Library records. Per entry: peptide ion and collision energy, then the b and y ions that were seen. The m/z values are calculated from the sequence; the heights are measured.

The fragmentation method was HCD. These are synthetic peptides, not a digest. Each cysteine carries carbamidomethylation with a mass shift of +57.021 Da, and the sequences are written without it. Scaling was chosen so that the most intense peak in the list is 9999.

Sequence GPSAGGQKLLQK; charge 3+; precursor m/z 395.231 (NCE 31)
1. mz:147.113 int:6000 y1
2. mz:155.081 int:7797 b2
3. mz:242.114 int:1300 b3
4. mz:275.171 int:2300 y2
5. mz:313.151 int:400 b4
6. mz:315.221 int:300 y5^2
7. mz:388.255 int:3300 y3
8. mz:407.761 int:1300 y7^2
9. mz:436.272 int:8197 y8^2
10. mz:471.790 int:5297 y9^2
11. mz:501.340 int:3601 y4
12. mz:515.306 int:9999 y10^2
13. mz:629.434 int:2300 y5
14. mz:757.493 int:600 y6
15. mz:814.515 int:1100 y7
16. mz:871.536 int:4299 y8

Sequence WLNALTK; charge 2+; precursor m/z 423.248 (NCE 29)
1. mz:147.113 int:1999 y1
2. mz:248.160 int:4499 y2
3. mz:300.171 int:1200 b2
4. mz:361.245 int:1700 y3
5. mz:414.214 int:200 b3
6. mz:432.282 int:2099 y4
7. mz:485.251 int:200 b4
8. mz:546.325 int:7099 y5
9. mz:659.409 int:9999 y6

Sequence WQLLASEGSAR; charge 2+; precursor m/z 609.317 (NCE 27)
1. mz:175.119 int:200 y1
2. mz:246.156 int:100 y2
3. mz:315.145 int:8398 b2
4. mz:333.188 int:200 y3
5. mz:390.210 int:1200 y4
6. mz:428.229 int:3401 b3
7. mz:516.278 int:200 y10^2
8. mz:519.252 int:800 y5
9. mz:541.313 int:600 b4
10. mz:606.284 int:3200 y6
11. mz:612.350 int:300 b5
12. mz:677.321 int:5698 y7
13. mz:790.405 int:5497 y8
14. mz:903.489 int:9999 y9
15. mz:1031.548 int:800 y10

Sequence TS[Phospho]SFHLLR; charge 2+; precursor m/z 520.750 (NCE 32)
1. mz:175.119 int:4599 y1
2. mz:269.053 int:200 b2
3. mz:269.677 int:4499 y4^2
4. mz:288.203 int:4799 y2
5. mz:343.211 int:2400 y5^2
6. mz:386.727 int:1400 y6^2
7. mz:401.287 int:7699 y3
8. mz:538.346 int:9999 y4
9. mz:685.414 int:3999 y5
10. mz:772.446 int:1800 y6

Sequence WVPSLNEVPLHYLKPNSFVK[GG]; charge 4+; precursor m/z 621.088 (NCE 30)
1. mz:261.156 int:9799 y1
2. mz:286.155 int:7001 b2
3. mz:360.224 int:3401 y2
4. mz:507.293 int:500 y3
5. mz:594.325 int:300 y4
6. mz:673.864 int:1500 y10^2
7. mz:708.042 int:600 b18^3
8. mz:732.732 int:9999 y18^3
9. mz:778.933 int:2900 y12^2
10. mz:805.420 int:1999 y6
11. mz:828.467 int:1200 y13^2
12. mz:892.988 int:1300 y14^2
13. mz:933.515 int:800 y7
14. mz:950.010 int:2400 y15^2
15. mz:1006.552 int:1800 y16^2
16. mz:1046.599 int:800 y8
17. mz:1050.068 int:2300 y17^2
18. mz:1209.663 int:1000 y9
19. mz:1556.858 int:400 y12

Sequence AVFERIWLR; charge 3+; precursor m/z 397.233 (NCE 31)
1. mz:171.113 int:2600 b2
2. mz:175.119 int:1700 y1
3. mz:288.203 int:300 y2
4. mz:372.237 int:800 y5^2
5. mz:436.759 int:800 y6^2
6. mz:474.282 int:600 y3
7. mz:510.293 int:9999 y7^2
8. mz:559.827 int:1500 y8^2
9. mz:587.366 int:300 y4

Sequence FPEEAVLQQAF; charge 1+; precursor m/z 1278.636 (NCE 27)
1. mz:166.086 int:300 y1
2. mz:237.123 int:300 y2
3. mz:245.128 int:500 b2
4. mz:365.182 int:1000 y3
5. mz:374.171 int:700 b3
6. mz:493.241 int:800 y4
7. mz:503.214 int:1600 b4
8. mz:574.251 int:3999 b5
9. mz:606.325 int:600 y5
10. mz:673.319 int:9999 b6
11. mz:705.393 int:600 y6
12. mz:776.430 int:200 y7
13. mz:786.403 int:5400 b7
14. mz:914.462 int:5698 b8
15. mz:1042.520 int:4399 b9
16. mz:1113.557 int:3601 b10
17. mz:1131.568 int:600 y10

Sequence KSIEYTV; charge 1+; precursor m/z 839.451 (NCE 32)
1. mz:216.134 int:2300 b2
2. mz:219.134 int:2400 y2
3. mz:329.218 int:5497 b3
4. mz:382.197 int:2300 y3
5. mz:458.261 int:9999 b4
6. mz:621.324 int:9999 b5
7. mz:722.372 int:3401 b6

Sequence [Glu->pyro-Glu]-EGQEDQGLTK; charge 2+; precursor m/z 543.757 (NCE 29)
1. mz:147.113 int:3401 y1
2. mz:169.061 int:1300 b2
3. mz:248.160 int:7201 y2
4. mz:297.119 int:9999 b3
5. mz:361.245 int:1000 y3
6. mz:418.266 int:5400 y4
7. mz:426.162 int:1600 b4
8. mz:459.730 int:400 y8^2
9. mz:541.189 int:1500 b5
10. mz:546.325 int:3300 y5
11. mz:661.352 int:7299 y6
12. mz:669.247 int:400 b6
13. mz:726.269 int:3100 b7
14. mz:790.394 int:4499 y7
15. mz:839.353 int:200 b8
16. mz:940.401 int:300 b9